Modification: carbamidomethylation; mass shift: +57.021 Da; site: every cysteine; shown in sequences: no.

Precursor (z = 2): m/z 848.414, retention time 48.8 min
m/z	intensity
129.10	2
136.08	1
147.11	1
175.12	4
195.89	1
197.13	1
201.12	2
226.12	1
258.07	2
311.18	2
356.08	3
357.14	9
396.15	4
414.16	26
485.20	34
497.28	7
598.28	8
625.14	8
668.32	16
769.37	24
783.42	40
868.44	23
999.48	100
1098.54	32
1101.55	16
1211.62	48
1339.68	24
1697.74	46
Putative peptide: [Formyl]-NDVGALVMVTGGHNAGR, probability 0.85
Calculated mass: 1694.8159 Da | Intensity explained: 73% | Bonds covered: 10 of 16 | Stretches of unproven order: N1-D2, G11-G16
Explained peaks: 175.12: y1, 201.12: int. VT, 258.07: b2, 357.14: b3, 396.15: b4-H2O, 414.16: b4, 485.20: b5, 598.28: b6, 668.32: y7, 769.37: y8, 868.44: y9, 999.48: y10, 1098.54: y11, 1211.62: y12, 1339.68: y14

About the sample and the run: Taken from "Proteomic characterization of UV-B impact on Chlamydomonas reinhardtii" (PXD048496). The sample was obtained from Chlamydomonas reinhardtii. Sample conditions: material: cells, membrane-enriched pellet; treatment: UV-B; time: 16 h; medium: High Salt Medium. Protein digestion was performed with trypsin. Mass spectrometer: Q Exactive HF.